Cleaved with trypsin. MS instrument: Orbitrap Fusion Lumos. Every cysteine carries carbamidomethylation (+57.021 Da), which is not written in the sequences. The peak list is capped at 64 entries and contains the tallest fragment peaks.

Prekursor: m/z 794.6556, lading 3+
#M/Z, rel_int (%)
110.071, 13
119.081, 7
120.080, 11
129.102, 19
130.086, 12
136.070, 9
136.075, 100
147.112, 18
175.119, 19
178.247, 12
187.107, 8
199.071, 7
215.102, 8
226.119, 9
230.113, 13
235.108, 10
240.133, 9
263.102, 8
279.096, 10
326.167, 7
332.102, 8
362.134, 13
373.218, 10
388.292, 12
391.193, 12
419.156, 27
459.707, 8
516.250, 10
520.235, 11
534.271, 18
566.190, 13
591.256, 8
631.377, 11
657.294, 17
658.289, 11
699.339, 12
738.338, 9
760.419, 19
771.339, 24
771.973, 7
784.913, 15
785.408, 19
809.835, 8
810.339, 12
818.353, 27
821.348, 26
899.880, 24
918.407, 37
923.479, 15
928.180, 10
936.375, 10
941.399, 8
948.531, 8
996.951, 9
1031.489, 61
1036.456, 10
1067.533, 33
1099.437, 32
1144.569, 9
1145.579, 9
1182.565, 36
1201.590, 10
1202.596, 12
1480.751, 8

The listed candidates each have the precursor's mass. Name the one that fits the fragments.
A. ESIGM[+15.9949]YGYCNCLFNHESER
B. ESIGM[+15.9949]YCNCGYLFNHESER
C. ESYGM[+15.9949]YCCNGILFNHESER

The peptide is ESYGM[+15.9949]YCCNGILFNHESER (C). Match counts for b and y ions: 9 for A, 9 for B and 14 for C.

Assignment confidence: 0.99
Ion assignments: 136.08 -> Imm-Y | 1031.49 -> y8 | 918.41 -> y7 | 419.16 -> b4-18 | 818.35 -> y13^2 | 899.88 -> y14^2 | 771.34 -> y6 | 175.12 -> y1 | 657.29 -> y5 | 110.07 -> Imm-H | 566.19 -> b5-18 | 362.13 -> b3-18 | 1202.60 -> y10 isotope | 391.19 -> y3 | 810.34 -> y13-17^2 isotope | 520.24 -> y4 | 120.08 -> Imm-F | 1201.59 -> y10 | 516.25 -> y8^2 | 738.34 -> y12^2 | 1145.58 -> y9 isotope | 1144.57 -> y9 | 332.10 -> int CNG | 459.71 -> y7^2 | 809.84 -> y13-17^2 | 199.07 -> b2-18